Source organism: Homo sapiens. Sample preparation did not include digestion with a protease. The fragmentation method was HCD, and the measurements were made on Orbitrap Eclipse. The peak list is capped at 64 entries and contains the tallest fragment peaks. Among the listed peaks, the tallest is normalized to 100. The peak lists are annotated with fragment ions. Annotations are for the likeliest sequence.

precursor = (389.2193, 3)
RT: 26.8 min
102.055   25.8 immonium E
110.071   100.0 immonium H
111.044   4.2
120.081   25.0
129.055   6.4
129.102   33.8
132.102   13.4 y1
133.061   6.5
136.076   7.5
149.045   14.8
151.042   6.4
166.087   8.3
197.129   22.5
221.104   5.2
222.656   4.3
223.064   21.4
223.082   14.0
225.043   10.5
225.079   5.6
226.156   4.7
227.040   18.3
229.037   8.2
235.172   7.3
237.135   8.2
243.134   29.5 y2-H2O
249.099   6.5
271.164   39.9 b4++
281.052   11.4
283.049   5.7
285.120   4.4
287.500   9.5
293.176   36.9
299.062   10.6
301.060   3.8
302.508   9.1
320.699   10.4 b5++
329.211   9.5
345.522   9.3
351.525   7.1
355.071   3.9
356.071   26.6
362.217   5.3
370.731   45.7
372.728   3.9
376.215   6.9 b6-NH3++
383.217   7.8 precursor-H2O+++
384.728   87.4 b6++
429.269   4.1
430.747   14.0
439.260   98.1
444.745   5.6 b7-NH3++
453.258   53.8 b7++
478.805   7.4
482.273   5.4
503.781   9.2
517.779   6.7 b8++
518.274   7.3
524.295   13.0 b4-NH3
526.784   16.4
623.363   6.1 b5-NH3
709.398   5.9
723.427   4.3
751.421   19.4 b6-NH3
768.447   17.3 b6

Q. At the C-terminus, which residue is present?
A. It is leucine or isoleucine (L/I).

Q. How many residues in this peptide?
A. 9 residues.

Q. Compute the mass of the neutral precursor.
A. 1164.636 Da, the result of (m/z minus 1.00728) times 3.

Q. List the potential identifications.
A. RIRDVQHEL, probability 0.99

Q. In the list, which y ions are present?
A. y1.

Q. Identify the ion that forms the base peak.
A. Identity of m/z 110.071: immonium H - the immonium ion of histidine.

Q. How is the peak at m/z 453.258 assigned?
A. The ion at m/z 453.258 is b7++, corresponding to the first 7 residues (RIRDVQH), charge 2+.